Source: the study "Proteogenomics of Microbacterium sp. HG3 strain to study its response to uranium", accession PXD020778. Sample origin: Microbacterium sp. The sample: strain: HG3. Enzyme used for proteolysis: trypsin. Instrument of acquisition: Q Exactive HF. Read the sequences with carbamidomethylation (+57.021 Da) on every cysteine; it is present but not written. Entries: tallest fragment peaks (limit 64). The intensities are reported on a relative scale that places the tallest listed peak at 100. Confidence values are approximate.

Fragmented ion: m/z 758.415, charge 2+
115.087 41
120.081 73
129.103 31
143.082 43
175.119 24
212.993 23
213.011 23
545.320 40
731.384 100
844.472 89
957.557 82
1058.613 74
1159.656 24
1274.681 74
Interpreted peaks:
- 115.087: a2
- 143.082: b2
- 175.119: y1
- 545.320: y4
- 731.384: y6
- 844.472: y7
- 957.557: y8
- 1058.613: y9
- 1159.656: y10
- 1274.681: y11
Potential peptides:
  AAVDTTLLADWIAR 99%
Mods: none; Monoisotopic mass: 1514.8093 Da; Intensity explained: 80%; Cleavages seen: 9 of 13; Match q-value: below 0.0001; Precursor neutral mass: 1514.815 Da; Residues the ladder does not order: A9-D10, W11-A13